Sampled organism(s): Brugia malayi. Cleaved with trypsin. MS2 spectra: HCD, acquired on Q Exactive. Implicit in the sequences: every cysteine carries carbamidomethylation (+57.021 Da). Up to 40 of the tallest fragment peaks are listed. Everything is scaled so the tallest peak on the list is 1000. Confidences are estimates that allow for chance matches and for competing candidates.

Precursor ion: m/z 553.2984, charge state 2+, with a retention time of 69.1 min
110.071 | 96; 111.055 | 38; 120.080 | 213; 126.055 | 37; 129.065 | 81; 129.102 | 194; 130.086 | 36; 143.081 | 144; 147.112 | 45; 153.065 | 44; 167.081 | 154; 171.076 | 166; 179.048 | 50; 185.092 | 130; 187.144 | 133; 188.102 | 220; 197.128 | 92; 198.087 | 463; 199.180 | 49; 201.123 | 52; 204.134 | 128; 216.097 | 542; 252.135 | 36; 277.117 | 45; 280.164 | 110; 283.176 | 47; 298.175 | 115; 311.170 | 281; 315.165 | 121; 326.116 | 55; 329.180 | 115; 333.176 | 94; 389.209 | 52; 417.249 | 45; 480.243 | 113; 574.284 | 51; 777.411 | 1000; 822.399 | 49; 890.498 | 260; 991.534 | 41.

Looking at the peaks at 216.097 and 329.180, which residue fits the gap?
Taking the difference yields 113.083, in agreement with leucine or isoleucine (L/I), residue mass 113.084.

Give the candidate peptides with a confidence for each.
NTIPSLFEGK 0.99

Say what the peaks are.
[(777.41, "y7"), (216.10, "b2"), (198.09, "b2-18"), (311.17, "b3-18"), (890.50, "y8"), (188.10, "a2"), (120.08, "imm(F)"), (129.10, "y1-18"), (167.08, "int PS-18"), (185.09, "int PS"), (204.13, "y2"), (315.17, "y3-18"), (298.18, "int IPS"), (329.18, "b3"), (480.24, "y4"), (280.16, "int IPS-18"), (333.18, "y3"), (389.21, "y7(2+)"), (201.12, "int SL"), (574.28, "int PSLFE"), (147.11, "y1"), (277.12, "int FE"), (991.53, "y9"), (130.09, "y1-17")]